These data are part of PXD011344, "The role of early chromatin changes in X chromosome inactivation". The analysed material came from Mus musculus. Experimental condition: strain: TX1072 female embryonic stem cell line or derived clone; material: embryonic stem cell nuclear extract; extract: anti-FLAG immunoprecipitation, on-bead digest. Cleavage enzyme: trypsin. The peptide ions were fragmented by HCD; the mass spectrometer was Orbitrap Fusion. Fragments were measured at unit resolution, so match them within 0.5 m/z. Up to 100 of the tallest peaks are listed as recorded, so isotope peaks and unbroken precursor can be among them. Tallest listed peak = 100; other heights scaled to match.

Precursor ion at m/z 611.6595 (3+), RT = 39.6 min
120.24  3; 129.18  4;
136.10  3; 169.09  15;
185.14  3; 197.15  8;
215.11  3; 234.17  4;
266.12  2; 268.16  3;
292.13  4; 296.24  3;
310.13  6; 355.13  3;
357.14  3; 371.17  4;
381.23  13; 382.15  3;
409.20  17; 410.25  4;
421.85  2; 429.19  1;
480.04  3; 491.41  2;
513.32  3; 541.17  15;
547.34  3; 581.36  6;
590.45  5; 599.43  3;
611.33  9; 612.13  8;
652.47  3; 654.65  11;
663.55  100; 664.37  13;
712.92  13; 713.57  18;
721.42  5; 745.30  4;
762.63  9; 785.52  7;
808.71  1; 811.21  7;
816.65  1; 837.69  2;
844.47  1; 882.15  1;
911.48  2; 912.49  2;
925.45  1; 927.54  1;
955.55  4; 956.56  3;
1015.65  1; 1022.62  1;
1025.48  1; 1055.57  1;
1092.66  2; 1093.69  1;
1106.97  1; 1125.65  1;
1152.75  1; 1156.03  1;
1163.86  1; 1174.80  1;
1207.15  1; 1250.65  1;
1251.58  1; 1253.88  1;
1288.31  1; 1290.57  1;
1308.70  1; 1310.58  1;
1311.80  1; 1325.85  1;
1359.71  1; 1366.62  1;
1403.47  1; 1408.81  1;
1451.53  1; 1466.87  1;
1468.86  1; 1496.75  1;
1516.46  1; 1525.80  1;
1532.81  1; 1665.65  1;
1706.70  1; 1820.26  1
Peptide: [Gln->pyro-Glu]-QTPVVPFRESQPLHSK
Assignment confidence: near certain, 99%
Mods: cyclisation to pyroglutamate on the N-terminus
Elemental formula: C83H129N23O24
Calculated mass: 1831.9581 Da
Share of listed intensity explained: 57%
Protein's organism: Mus musculus
Precursor neutral mass: 1831.957 Da
Explained peaks: 120.24 is imm. F, 129.18 is y1-H2O, 185.14 is a2, 234.17 is y2, 292.13 is b3-H2O, 310.13 is b3, 371.17 is y3, 381.23 is a4, 409.20 is b4, 410.25 is b4 isotope, 541.17 is y9++ or y14+++, 581.36 is y5, 654.65 is y11-H2O++ or y11-NH3++, 663.55 is y11++, 712.92 is y12++, 762.63 is y13++, 811.21 is y14++